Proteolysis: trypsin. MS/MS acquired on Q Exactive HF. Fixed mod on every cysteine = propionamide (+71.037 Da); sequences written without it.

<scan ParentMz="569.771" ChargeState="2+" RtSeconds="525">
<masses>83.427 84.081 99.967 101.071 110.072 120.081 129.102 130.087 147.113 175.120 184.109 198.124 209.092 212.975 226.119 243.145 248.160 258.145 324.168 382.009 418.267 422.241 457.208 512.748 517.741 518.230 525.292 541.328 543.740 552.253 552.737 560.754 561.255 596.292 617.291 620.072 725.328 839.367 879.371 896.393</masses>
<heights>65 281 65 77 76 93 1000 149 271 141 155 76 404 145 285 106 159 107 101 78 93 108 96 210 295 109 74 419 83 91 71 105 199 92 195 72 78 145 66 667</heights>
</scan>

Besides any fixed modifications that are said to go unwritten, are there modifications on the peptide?
No, none to report.

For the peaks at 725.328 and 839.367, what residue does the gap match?
The match is asparagine (N): gap 114.039, residue mass 114.043.

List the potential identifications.
1. NKGNECFQK	near certain

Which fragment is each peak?
immonium K-NH3 (84.08) | immonium Q (101.07) | immonium F (120.08) | y1-H2O (129.10) | y1-NH3 (130.09) | y1 (147.11) | b2-NH3 (226.12) | b2 (243.15) | y2-NH3 (258.15) | y3 (422.24) | y8^2 (512.75) | precursor-NH3^2 (561.26) | y5 (725.33) | y6 (839.37) | y7-NH3 (879.37) | y7 (896.39)

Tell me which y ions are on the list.
y1, y3, y5, y6, y7 and y8.